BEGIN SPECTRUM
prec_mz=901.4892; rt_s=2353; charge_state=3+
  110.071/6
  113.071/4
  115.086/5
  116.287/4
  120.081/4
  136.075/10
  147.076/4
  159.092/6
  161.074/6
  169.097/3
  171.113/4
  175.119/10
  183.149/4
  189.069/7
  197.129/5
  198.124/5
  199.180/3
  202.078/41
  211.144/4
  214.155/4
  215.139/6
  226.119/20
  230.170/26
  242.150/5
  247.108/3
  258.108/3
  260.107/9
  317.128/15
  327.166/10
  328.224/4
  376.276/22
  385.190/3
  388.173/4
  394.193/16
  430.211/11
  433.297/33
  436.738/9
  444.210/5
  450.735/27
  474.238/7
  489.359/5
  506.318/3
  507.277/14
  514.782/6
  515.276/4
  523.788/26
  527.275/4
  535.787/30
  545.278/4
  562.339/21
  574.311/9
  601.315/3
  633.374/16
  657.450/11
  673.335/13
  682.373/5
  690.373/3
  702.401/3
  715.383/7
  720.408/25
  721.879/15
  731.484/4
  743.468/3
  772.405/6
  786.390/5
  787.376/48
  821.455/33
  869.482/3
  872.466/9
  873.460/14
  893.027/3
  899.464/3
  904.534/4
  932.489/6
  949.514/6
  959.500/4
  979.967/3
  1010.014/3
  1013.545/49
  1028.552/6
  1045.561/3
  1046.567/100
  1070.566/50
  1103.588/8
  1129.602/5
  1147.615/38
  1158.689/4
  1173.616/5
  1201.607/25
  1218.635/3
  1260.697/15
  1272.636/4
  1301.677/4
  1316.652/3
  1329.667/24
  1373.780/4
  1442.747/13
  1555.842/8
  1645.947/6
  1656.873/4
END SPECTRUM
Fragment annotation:
376.276  y1
433.297  y2
562.339  y3
633.374  y4
720.408  y5
821.455  y6
949.514  y7
1046.567  y8
523.788  y8^2+
1147.615  y9
574.311  y9^2+
1260.697  y10
1373.780  y11
474.238  b2
545.278  b3
673.335  b4
787.376  b5
1013.545  b7
1070.566  b8
1201.607  b9
1329.667  b10
1442.747  b11
1555.842  b12
1656.873  b13
702.401  y5-H2O
932.489  y7-NH3
1028.552  y8-H2O
514.782  y8-H2O^2+
515.276  y8-NH3^2+
1129.602  y9-H2O
1173.616  a9
1301.677  a10
161.074  int(GM-CO)
171.113  int(IG)
189.069  int(GM)
197.129  int(IT-H2O)
198.124  int(PQ-CO)
214.155  int(QL-CO)
215.139  int(IT)
226.119  int(PQ)
242.150  int(QL)
258.108  int(AEG)
260.107  int(MQ)
317.128  int(GMQ)
327.166  int(TPQ)
328.224  int(LIT)
430.211  int(IGMQ)
230.170  whole tag
Peptide candidates: {"(+229.16)-EN(+0.98)AQNIIGMQLITPQTSAEGK(+229.16)": "98%"}
Chemical formula: C110[13C]8H198N28[15N]2O39S
Calculated mass: 2701.4362 Da
Intensity explained: 67%
Bond coverage: 18 of 20
Protein: Succinate--CoA ligase [ADP-forming] subunit beta (sucC, A0A411DKH7)
Location: 75-95
Neutral mass: 2701.446 Da
Stretches of unproven order: E1-N2

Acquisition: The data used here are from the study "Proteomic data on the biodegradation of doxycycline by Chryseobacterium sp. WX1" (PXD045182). Organism: Chryseobacterium sp. P567. Digestion protease: trypsin. Instrument: Orbitrap Exploris 480 (fragmentation by HCD).